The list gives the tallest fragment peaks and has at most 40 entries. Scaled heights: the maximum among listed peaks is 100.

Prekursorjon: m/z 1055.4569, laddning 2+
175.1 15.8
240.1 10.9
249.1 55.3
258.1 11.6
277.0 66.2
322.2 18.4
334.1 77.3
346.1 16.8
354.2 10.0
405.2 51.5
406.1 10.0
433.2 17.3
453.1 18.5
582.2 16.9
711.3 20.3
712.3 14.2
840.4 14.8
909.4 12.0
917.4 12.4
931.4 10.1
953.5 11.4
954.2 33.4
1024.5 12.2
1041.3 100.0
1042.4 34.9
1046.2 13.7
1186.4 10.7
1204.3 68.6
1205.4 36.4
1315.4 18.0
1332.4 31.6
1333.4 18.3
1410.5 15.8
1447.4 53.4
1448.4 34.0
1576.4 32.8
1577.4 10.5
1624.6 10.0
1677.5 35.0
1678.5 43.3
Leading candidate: LYGVTEDQYSNEEEMFR [99%]
Mods: none
Elemental formula: C91H132N22O34S
Precursor error: -0.2 ppm
Matched intensity: 87%
Source protein: fructose-bisphosphate aldolase (HMPREF0389_00042, D6GR38)
Organism: Filifactor alocis
Precursor neutral mass: 2108.899 Da
Order not fixed by the main ion series: L1-Y2
Peak identities:
175.1 15.8 = y1
240.1 10.9 = ?
249.1 55.3 = a2
258.1 11.6 = ?
277.0 66.2 = b2
322.2 18.4 = y2
334.1 77.3 = b3
346.1 16.8 = ?
354.2 10.0 = ?
405.2 51.5 = a4
406.1 10.0 = ?
433.2 17.3 = b4
453.1 18.5 = y3
582.2 16.9 = y4
711.3 20.3 = y5
712.3 14.2 = ?
840.4 14.8 = y6
909.4 12.0 = ?
917.4 12.4 = y15++
931.4 10.1 = ?
953.5 11.4 = ?
954.2 33.4 = y7
1024.5 12.2 = ?
1041.3 100.0 = y8
1042.4 34.9 = y8 13C
1046.2 13.7 = precursor-H2O++
1186.4 10.7 = y9-H2O
1204.3 68.6 = y9
1205.4 36.4 = y9 13C
1315.4 18.0 = y10-NH3
1332.4 31.6 = y10
1333.4 18.3 = y10 13C
1410.5 15.8 = ?
1447.4 53.4 = y11
1448.4 34.0 = y11 13C
1576.4 32.8 = y12
1577.4 10.5 = y12 13C
1624.6 10.0 = ?
1677.5 35.0 = y13
1678.5 43.3 = y13 13C

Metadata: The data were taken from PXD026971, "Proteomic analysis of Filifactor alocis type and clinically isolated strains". Biological source: Filifactor alocis. Conditions of this sample: material: cells; medium: fastidious anaerobe agar; time: 3 days; extract: tryptic digest (PreOmics iST). For digestion, trypsin was used. Instrument: Orbitrap Fusion, HCD. Expect fragment mass errors of up to 0.5 m/z.